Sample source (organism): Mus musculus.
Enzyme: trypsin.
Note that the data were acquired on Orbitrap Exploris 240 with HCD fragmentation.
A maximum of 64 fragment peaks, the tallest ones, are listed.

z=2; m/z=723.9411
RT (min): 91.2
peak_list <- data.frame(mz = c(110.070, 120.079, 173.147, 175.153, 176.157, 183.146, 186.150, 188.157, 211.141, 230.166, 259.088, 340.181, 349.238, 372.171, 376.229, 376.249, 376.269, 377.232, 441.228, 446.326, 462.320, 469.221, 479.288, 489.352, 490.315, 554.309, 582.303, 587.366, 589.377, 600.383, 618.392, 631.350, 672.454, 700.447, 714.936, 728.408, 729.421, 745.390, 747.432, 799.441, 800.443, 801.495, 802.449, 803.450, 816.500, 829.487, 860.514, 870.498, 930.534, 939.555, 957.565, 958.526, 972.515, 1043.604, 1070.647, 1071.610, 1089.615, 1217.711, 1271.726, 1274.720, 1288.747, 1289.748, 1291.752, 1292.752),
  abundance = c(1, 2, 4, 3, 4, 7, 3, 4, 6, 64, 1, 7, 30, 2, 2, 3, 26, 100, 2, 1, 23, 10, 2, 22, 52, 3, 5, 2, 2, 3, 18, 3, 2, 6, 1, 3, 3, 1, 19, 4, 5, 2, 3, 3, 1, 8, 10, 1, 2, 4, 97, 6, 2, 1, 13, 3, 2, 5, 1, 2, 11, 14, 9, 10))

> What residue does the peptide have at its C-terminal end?
Lysine, symbol K.

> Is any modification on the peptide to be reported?
Yes, a TMT 6/10/11-plex tag on the N-terminus and a TMT 6/10/11-plex tag on K8.

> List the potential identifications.
[TMT6plex]-FIPLEELK[TMT6plex] - 99%

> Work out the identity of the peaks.
imm(F) (120.079), int IP-CO (183.146), int IP (211.141), intact tag (230.166), int EE (259.088), int PLE (340.181), a1 (349.238), int LEE (372.171), y1 (376.269), b1 (377.232), a2 (462.320), int PLEE (469.221), y6^2+ (479.288), y2 (489.352), b2 (490.315), int PLEEL (582.303), b3 (587.366), y3-H2O (600.383), y3 (618.392), a4 (672.454), b4 (700.447), p-H2O^2+ (714.936), y4-H2O (729.421), y4 (747.432), a5 (801.495), b5 (829.487), y5 (860.514), a6 (930.534), y6-H2O (939.555), y6 (957.565), b6 (958.526), y7 (1070.647), b7 (1071.610)

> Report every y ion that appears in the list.
y1, y2, y3, y4, y5, y6 and y7.

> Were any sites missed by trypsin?
None present.

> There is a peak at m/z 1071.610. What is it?
m/z 1071.610 represents b7, namely the first 7 residues (FIPLEEL), charge 1+.